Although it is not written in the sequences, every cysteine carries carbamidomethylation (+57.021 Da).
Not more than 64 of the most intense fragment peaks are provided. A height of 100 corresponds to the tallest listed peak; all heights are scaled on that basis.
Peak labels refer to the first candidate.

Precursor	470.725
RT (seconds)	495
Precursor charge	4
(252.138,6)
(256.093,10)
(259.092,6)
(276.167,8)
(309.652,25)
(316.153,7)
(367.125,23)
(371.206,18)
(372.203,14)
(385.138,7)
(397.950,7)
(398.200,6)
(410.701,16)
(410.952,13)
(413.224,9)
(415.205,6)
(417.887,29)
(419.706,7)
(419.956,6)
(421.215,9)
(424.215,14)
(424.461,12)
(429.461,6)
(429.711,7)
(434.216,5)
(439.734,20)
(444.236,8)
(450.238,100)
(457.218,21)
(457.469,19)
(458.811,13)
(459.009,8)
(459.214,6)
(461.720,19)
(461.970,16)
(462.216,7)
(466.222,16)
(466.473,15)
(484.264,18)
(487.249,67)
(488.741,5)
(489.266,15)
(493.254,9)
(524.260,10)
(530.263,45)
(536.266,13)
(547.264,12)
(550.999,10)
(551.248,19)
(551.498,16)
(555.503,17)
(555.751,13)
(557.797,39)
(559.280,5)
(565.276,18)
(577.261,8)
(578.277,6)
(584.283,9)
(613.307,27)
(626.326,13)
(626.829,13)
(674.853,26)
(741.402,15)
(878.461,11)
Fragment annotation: 276.167 -> y2, 413.224 -> y3, 484.264 -> y4, 613.307 -> y5, 741.402 -> y6, 371.206 -> y6++, 878.461 -> y7, 439.734 -> y7++, 489.266 -> y8++, 557.797 -> y9++, 372.203 -> y9+++, 626.326 -> y10++, 417.887 -> y10+++, 674.853 -> y11++, 450.238 -> y11+++, 493.254 -> y12+++, 536.266 -> y13+++, 565.276 -> y14+++, 584.283 -> y15+++, 256.093 -> b3-H2O, 385.138 -> b4-H2O, 466.473 -> p-NH3++++, 259.092 -> int. EE, 626.829 -> y10++ isotope
ID: EGSEEPHHVHKEAHTR (0.99)
PTMs: none | Monoisotopic mass: 1878.8721 Da | Backbone bonds with an ion: 14 of 15 | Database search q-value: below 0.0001 | Protein's organism: Myxococcus xanthus | Measured neutral mass: 1878.871 Da | Stretches of unproven order: T15-R16

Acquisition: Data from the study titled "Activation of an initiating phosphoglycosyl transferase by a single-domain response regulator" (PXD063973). Source organism: Myxococcus xanthus DK 1622. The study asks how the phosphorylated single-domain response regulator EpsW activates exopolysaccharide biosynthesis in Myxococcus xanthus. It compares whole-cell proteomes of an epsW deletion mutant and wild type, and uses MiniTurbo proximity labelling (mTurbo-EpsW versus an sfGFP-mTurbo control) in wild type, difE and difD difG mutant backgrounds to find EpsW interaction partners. Recorded for this sample: strain: DK1622 background; material: cells. Protease used: trypsin. How were the spectra acquired? On Orbitrap Exploris 480, using HCD.